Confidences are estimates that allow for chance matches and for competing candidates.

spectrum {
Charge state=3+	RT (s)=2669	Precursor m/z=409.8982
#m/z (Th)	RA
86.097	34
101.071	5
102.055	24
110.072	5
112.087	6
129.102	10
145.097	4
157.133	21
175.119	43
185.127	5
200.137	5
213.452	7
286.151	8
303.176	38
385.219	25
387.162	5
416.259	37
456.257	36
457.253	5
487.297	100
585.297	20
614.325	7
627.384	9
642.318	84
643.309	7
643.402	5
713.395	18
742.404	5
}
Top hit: RIDAEGVALQR, 85%; else RLDAEGVALQR, 15%
Mods: none
Elemental formula: C51H90N18O17
Theoretical neutral mass: 1226.6731 Da
Intensity explained: 85%
Observed mass: 1226.673 Da
Peak labels, taking the likeliest candidate: y(4) (487.297) | b(6) (642.318) | y(1) (175.119) | y(2) (303.176) | y(3) (416.259) | b(4) (456.257) | imm(L/I) (86.097) | b(3) (385.219) | imm(E) (102.055) | int AL-CO (157.133) | b(5) (585.297) | y(2)-NH3 (286.151) | a(6) (614.325) | imm(R-NH3) (112.087) | int AL (185.127) | imm(Q) (101.071)

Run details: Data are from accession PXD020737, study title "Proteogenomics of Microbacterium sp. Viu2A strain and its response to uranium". The material is from Microbacterium sp. Sample conditions: strain: Viu2A. The proteins had been digested by trypsin. Data were collected on Q Exactive HF.